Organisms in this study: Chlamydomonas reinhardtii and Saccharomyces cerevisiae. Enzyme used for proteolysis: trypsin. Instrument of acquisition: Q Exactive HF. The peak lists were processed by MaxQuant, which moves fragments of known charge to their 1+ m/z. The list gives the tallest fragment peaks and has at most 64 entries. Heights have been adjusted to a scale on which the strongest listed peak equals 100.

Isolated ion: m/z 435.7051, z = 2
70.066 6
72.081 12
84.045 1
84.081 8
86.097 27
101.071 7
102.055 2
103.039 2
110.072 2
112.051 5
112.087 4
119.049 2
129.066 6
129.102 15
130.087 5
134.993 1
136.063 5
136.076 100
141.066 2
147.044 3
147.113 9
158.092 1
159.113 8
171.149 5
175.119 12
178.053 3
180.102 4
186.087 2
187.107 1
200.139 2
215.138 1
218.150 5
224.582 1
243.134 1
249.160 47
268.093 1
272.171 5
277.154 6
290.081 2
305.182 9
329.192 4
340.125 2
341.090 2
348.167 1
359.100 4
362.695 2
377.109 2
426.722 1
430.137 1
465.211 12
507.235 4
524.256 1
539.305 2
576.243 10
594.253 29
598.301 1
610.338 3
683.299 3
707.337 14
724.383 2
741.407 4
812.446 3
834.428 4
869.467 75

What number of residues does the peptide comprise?
7 residues in total.

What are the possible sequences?
YLEC(cam)SAK
Confidence in the match: 99%

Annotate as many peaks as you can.
147.113: y1
218.150: y2
305.182: y3
465.211: y4
594.253: y5
707.337: y6
277.154: b2
129.102: y1-H2O
130.087: y1-NH3
200.139: y2-H2O
576.243: y5-H2O
249.160: a2
215.138: int LE-CO
243.134: int LE
290.081: int EC(cam)
359.100: int EC(cam)S-H2O
377.109: int EC(cam)S
84.045: immonium E-H2O
84.081: immonium K-NH3
86.097: immonium L/I
102.055: immonium E
136.076: immonium Y

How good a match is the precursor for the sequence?
Expected m/z 435.7049; deviation +0.4 ppm.

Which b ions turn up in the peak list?
b2.